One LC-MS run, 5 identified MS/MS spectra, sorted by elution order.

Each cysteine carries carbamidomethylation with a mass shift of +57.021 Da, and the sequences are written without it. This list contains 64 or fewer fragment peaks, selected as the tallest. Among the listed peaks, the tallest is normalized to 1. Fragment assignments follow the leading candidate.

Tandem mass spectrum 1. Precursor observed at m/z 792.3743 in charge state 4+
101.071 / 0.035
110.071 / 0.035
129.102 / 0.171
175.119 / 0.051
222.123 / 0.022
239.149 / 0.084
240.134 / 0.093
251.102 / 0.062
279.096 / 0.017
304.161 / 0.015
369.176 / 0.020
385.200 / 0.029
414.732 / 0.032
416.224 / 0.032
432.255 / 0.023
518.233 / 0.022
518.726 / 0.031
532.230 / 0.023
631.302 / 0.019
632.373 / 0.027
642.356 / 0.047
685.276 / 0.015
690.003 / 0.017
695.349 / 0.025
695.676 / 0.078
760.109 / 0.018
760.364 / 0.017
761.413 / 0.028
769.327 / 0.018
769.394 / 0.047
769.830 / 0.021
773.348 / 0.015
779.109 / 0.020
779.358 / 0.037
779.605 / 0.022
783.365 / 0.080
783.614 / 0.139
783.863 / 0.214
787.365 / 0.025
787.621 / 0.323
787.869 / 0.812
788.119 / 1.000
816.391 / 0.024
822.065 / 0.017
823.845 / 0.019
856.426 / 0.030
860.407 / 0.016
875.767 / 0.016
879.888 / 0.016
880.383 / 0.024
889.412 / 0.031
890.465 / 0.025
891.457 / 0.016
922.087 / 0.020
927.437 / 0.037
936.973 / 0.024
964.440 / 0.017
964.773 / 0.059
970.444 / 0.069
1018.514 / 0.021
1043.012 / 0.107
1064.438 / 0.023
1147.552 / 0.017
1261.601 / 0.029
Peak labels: 175.12 [y1 +R] | 304.16 [y2 +E] | 432.26 [y3 +K] | 632.37 [y5 +SI] | 761.41 [y6 +E] | 1018.51 [y8 +QE] | 1147.55 [y9 +E] | 1261.60 [y10 +N] | 631.30 [y10++] | 695.35 [y11++ +K] | 936.97 [y15++] | 1043.01 [y17++ +PD] | 695.68 [y17+++] | 822.07 [y20+++ +QNH] | 860.41 [y21+++ +D] | 889.41 [y22+++ +S] | 927.44 [y23+++ +N] | 970.44 [y24+++ +E] | 760.11 [y25++++ +K] | 239.15 [b2-H2O] | 240.13 [b2-NH3] | 369.18 [b3-NH3] | 685.28 [b6-NH3] | 1064.44 [b9-NH3] | 532.23 [b9-H2O++] | 823.85 [b14-NH3++] | 879.89 [b15-H2O++] | 880.38 [b15-NH3++] | 101.07 [a1] | 787.62 [prec-H2O++++] | 787.87 [prec-NH3++++] | 110.07 [imm(H)] | 760.36 [y25++++ 13C] | 788.12 [prec-NH3++++ 13C]
Possible identities:
1) QKENSDQNHPDNQQLKNEQEESIKER at M+1 (prob. 85%)
2) none of these (prob. 15%)
Calculated mass: 3164.4719 Da

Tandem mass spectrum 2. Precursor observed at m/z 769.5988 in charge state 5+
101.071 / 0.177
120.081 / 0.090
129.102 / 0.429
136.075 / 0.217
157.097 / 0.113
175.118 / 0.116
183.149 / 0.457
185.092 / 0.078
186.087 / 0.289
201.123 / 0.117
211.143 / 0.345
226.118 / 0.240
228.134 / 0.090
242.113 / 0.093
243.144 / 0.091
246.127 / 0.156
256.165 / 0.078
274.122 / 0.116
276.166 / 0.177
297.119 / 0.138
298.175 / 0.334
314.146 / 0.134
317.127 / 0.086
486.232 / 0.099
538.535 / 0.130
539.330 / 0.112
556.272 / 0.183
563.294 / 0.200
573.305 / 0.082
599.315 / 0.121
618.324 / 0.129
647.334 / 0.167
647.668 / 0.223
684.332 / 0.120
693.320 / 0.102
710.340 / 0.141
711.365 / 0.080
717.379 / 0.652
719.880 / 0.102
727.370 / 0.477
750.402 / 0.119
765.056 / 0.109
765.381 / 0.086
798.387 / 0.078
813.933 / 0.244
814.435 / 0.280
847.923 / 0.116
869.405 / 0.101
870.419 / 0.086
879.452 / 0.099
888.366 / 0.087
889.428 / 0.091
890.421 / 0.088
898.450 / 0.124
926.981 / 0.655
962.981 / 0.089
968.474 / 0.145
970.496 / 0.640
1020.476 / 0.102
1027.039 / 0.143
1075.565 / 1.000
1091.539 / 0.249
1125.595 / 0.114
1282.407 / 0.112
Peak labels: 175.12 [y1 +R] | 276.17 [y2 +T] | 813.93 [y13++] | 926.98 [y15++ +PE] | 618.32 [y15+++] | 970.50 [y16++ +S] | 647.33 [y16+++] | 1027.04 [y17++ +I] | 1075.57 [y18++ +P] | 717.38 [y18+++] | 750.40 [y19+++ +V] | 243.14 [b2 +NK] | 486.23 [b4 +EN] | 599.32 [b5 +L] | 727.37 [b6 +Q] | 798.39 [b15++] | 847.92 [b16++ +V] | 226.12 [b2-NH3] | 710.34 [b6-NH3] | 129.10 [int. GV-CO] | 157.10 [int. GV] | 183.15 [int. PI-CO] | 185.09 [int. SP] | 186.09 [int. QG] | 201.12 [int. IS] | 211.14 [int. PI] | 228.13 [int. NL] | 298.18 [int. PIS] | 314.15 [int. QGQ] | 556.27 [int. PQSSGV] | 101.07 [imm(Q)] | 647.67 [y16+++ 13C] | 814.44 [y13++ 13C]
Possible identities:
1) NKENLQPQSSGVQGQVPISPEPLQRPEMLKEETR (prob. 90%)
Calculated mass: 3842.9585 Da

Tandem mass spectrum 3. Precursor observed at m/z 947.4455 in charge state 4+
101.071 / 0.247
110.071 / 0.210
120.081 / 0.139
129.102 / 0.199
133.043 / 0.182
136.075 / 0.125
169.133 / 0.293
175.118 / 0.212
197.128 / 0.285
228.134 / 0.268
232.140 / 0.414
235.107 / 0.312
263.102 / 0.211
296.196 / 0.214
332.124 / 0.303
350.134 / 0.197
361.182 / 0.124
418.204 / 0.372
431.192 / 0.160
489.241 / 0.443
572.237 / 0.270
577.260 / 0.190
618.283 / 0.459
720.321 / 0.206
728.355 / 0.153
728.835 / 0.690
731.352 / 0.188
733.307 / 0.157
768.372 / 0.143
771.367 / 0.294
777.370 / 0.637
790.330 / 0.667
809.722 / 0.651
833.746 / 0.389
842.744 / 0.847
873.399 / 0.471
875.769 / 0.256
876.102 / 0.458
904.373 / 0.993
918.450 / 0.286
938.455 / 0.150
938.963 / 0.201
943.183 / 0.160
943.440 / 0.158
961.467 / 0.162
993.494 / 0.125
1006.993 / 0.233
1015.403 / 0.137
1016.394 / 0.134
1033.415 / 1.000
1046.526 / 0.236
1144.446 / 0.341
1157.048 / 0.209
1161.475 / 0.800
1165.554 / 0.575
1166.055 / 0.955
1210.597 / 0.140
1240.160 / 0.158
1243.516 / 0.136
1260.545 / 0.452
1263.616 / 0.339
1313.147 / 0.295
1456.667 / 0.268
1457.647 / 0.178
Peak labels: 175.12 [y1 +R] | 232.14 [y2 +G] | 361.18 [y3 +E] | 418.20 [y4 +G] | 489.24 [y5 +A] | 618.28 [y6 +E] | 733.31 [y7 +D] | 790.33 [y8 +G] | 904.37 [y9 +N] | 1033.42 [y10 +E] | 1161.48 [y11 +Q] | 1260.55 [y12 +V] | 1456.67 [y14 +PV] | 728.84 [y14++] | 263.10 [b2 +DF] | 350.13 [b3 +S] | 577.26 [b5 +VQ] | 938.46 [b16++] | 1006.99 [b17++ +H] | 1165.55 [b20++ +STE] | 777.37 [b20+++] | 809.72 [b21+++ +P] | 1263.62 [b22++ +V] | 842.74 [b22+++] | 1313.15 [b23++ +V] | 875.77 [b23+++] | 918.45 [b24+++ +Q] | 961.47 [b25+++ +E] | 1015.40 [y10-H2O] | 1016.39 [y10-NH3] | 1144.45 [y11-NH3] | 572.24 [y11-H2O++] | 1243.52 [y12-NH3] | 720.32 [y14-NH3++] | 332.12 [b3-H2O] | 431.19 [b4-H2O] | 1157.05 [b20-NH3++] | 235.11 [a2] | 169.13 [int. PV-CO] | 197.13 [int. PV] | 228.13 [int. VQ] | 296.20 [int. PVV] | 101.07 [imm(Q)] | 110.07 [imm(H)] | 120.08 [imm(F)] | 876.10 [b23+++ 13C] | 938.96 [b16++ 13C] | 1166.06 [b20++ 13C]
Possible identities:
1) DFSVQIKFPDREENAVHSTEPVVQENGDEAGEGR at M+1 (prob. 90%)
Calculated mass: 3784.7565 Da

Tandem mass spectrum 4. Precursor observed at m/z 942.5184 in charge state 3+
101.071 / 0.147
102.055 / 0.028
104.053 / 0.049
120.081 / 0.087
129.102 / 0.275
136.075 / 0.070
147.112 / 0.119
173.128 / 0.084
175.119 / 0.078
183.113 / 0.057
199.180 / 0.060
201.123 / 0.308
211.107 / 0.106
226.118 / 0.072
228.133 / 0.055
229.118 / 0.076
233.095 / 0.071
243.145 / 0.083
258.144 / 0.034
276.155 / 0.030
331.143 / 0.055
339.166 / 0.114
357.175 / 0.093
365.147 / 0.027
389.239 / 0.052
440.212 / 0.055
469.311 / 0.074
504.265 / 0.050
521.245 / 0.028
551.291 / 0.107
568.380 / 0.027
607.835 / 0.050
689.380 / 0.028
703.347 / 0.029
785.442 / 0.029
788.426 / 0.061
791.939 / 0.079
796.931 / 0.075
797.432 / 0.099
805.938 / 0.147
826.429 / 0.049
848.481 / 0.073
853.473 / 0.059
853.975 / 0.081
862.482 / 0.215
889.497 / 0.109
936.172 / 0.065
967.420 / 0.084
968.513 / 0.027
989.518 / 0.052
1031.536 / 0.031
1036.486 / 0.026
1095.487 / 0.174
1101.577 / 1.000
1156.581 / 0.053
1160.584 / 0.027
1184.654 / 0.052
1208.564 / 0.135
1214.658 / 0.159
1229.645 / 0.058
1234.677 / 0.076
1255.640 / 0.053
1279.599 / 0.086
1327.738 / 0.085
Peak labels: 147.11 [y1 +K] | 276.16 [y2 +E] | 389.24 [y3 +I] | 504.27 [y4 +D] | 689.38 [y6 +GK] | 889.50 [y8 +SI] | 1101.58 [y10 +PD] | 551.29 [y10++] | 1214.66 [y11 +I] | 607.84 [y11++] | 1327.74 [y12 +L] | 785.44 [y14++ +NK] | 1234.68 [y22++] | 229.12 [b2 +EV] | 357.18 [b3 +Q] | 1156.58 [b10] | 1255.64 [b11 +V] | 805.94 [b14++ +NKL] | 862.48 [b15++ +I] | 968.51 [b17++ +PD] | 129.10 [y1-H2O] | 258.14 [y2-H2O] | 211.11 [b2-H2O] | 339.17 [b3-H2O] | 440.21 [b4-H2O] | 796.93 [b14-H2O++] | 797.43 [b14-NH3++] | 853.47 [b15-H2O++] | 853.98 [b15-NH3++] | 102.06 [a1] | 201.12 [a2] | 936.17 [prec-H2O+++] | 228.13 [int. VQ] | 243.15 [int. NK] | 469.31 [int. NKLI] | 101.07 [imm(Q)]
Possible identities:
1) EVQTNDLKEVVNKLIPDSIGKDIEK at M+1 (prob. 90%)
Calculated mass: 2823.5230 Da

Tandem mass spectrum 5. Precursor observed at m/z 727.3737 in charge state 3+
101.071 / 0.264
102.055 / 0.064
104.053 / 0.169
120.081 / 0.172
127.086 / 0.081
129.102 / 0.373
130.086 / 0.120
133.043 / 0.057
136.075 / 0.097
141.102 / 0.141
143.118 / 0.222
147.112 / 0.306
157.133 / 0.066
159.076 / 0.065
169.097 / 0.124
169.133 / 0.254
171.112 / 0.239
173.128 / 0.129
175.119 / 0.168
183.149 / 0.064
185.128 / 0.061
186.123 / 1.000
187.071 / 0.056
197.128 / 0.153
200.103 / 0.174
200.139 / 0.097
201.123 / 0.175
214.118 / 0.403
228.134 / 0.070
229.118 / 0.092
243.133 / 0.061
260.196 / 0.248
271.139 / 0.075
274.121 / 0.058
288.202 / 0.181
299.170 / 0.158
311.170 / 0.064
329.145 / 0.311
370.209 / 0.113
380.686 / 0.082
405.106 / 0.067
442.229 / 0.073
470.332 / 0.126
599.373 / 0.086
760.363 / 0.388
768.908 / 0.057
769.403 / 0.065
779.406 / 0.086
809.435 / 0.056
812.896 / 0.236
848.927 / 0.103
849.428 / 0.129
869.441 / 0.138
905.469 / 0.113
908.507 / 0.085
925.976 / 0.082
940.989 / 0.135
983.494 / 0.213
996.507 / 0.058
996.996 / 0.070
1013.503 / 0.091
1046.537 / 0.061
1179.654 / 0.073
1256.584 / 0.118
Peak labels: 147.11 [y1 +K] | 260.20 [y2 +L] | 809.44 [y6] | 908.51 [y7 +V] | 1179.65 [y10 +SAL] | 768.91 [y13++ +EDL] | 848.93 [y14++ +C] | 905.47 [y15++ +L] | 940.99 [y16++ +A] | 171.11 [b2 +VA] | 299.17 [b3 +Q] | 370.21 [b4 +A] | 129.10 [y1-H2O] | 130.09 [y1-NH3] | 996.51 [y17-NH3++] | 143.12 [a2] | 271.14 [int. AQA] | 405.11 [int. CED] | 101.07 [imm(Q)] | 102.06 [imm(E)] | 133.04 [imm(C(cam))] | 136.08 [imm(Y)] | 769.40 [y13++ 13C] | 849.43 [y14++ 13C]
Possible identities:
1) VAQALCEDLSALVKEEYLK at M+1 (prob. 90%)
Calculated mass: 2178.1242 Da

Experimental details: Source species: Homo sapiens. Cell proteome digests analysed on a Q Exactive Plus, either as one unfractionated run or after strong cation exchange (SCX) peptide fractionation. Proteins were digested with trypsin. The peptide ions were fragmented by HCD.